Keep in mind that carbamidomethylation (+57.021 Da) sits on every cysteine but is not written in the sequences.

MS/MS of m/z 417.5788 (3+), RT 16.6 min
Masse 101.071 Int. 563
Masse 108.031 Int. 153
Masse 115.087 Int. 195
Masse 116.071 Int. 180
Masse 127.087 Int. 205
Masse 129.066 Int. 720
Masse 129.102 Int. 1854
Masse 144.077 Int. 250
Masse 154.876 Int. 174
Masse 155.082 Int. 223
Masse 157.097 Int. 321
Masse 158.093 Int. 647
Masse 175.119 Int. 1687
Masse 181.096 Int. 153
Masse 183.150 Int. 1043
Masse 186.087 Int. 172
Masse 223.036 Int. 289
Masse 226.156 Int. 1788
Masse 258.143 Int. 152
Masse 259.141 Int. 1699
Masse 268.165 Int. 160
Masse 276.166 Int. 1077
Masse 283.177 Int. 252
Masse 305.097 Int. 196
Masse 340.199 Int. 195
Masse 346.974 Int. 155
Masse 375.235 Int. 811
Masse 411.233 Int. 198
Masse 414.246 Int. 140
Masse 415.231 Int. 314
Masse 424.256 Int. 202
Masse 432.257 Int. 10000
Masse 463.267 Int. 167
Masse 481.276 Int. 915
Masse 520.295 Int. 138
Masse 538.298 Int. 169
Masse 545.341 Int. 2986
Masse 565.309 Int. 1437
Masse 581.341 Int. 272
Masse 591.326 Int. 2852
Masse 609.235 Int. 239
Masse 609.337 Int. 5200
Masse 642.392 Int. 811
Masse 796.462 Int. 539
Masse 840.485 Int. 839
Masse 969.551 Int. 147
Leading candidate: AGGPKPTPLGVTR
How sure: 99%
Lower-ranked matches: none found
Molecular formula: C55H95N17O16; Bond coverage: 9 of 12; Protein: Mitochondrial 2-oxoglutarate/malate carrier protein (SMACR_12602, A0A8S8ZQB5); Protein positions: 78-90; Organism: Sordaria macrospora; Order not fixed by the main ion series: A1-G2, P4-K5, P6-T7
Labelled peaks: 101.071 is a(2)+, 127.087 is int. GP-CO, 129.066 is b(2)+, 129.102 is int. GV-CO, 155.082 is int. GP, 157.097 is int. GV, 158.093 is a(3)+, 175.119 is y(1)+, 186.087 is b(3)+, 226.156 is int. PK, 258.143 is int. GVT, 259.141 is y(2)-NH3+, 268.165 is int. PLG, 276.166 is y(2)+, 283.177 is int. GPK, 340.199 is int. GGPK, 375.235 is y(3)+, 411.233 is b(5)+, 414.246 is y(4)-H2O+, 415.231 is y(4)-NH3+, 424.256 is int. PKPT, 432.257 is y(4)+, 545.341 is y(5)+, 581.341 is y(12)-H2O++, 591.326 is b(7)-H2O+, 609.337 is b(7)+, 642.392 is y(6)+, 840.485 is y(8)+

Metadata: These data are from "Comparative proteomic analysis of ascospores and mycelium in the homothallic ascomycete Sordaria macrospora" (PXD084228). Biological source: Sordaria macrospora. The study compares the proteomes of wild-type Sordaria macrospora sexual spores (ascospores) and vegetative mycelium to understand spore stress resistance. Three biological replicates per stage were analysed by label-free quantitative LC-MS after gel fractionation of each sample. Conditions of this sample: genotype: wild type; medium: SWG medium. The proteins underwent trypsin digestion. Spectra from Q Exactive HF, fragmentation method HCD.